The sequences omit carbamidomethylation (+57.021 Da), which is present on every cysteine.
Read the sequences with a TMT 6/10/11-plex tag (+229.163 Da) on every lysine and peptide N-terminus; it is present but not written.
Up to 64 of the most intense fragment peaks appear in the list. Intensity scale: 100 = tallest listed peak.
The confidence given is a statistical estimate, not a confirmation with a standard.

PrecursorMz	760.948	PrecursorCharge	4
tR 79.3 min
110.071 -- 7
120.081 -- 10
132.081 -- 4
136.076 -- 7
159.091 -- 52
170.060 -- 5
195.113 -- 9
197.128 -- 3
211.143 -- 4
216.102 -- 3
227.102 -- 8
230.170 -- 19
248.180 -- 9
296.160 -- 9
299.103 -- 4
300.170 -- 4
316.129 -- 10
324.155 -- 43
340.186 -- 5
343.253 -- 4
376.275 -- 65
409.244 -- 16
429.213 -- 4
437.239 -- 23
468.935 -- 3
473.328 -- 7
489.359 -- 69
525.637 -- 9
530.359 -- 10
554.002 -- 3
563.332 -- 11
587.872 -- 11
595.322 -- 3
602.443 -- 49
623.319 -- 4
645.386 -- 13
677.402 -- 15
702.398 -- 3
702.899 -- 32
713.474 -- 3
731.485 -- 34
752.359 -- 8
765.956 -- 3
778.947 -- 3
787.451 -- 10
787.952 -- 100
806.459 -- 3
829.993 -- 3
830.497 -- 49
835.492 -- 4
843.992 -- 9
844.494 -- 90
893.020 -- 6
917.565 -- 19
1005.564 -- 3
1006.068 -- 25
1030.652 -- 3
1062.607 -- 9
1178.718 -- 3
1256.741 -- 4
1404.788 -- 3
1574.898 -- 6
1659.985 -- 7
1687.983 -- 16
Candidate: KKDDDDLGIPPEIWELLK [99%]
Elemental formula: C129[13C]16H234N26[15N]4O39; Backbone bonds with an ion: 13 of 17; Protein: Myosin-binding protein C, fast-type (Mybpc2, Q5XKE0); Residues: 197-214; Species: Mus musculus; Observed mass: 3039.763 Da; Residues the ladder does not order: K1-D3, L7-G8, P11-E12
Annotated peaks:
ion	m/z
b(8)^2	787.952
b(9)^2	844.494
y(2)	489.359
y(1)	376.275
imm. W	159.091
y(3)	602.443
internal PPE	324.155
y(4)	731.485
b(6)^2	702.899
b(12)^2	1006.068
internal IPPE	437.239
intact tag	230.170
y(5)	917.565
b(9)	1687.983
y(9)^2	677.402
b(5)^2	645.386
b(4)^2	587.872
b(9)^3	563.332
internal WE	316.129
b(3)^2	530.359
internal PP	195.113
b(13)^2	1062.607
b(8)^3	525.637
internal PE	227.102
internal PPEIWE	752.359
a(9)	1659.985
b(8)	1574.898
b(10)^2	893.020
internal PEI	340.186
internal PPEIW	623.319
y(8)	1256.741
internal IW	300.170
internal EIW	429.213
b(9)-H2O^2	835.492
internal IP	211.143
y(4)-H2O	713.474
y(6)	1030.652
b(6)^3	468.935
b(8)-H2O^2	778.947
b(6)	1404.788

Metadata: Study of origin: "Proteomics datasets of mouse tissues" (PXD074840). The sample material stems from Mus musculus. Sample details: strain: C57BL/6N; sex: male and female mixed in TMT set. Digested with trypsin. Setup: Orbitrap Exploris 240, HCD.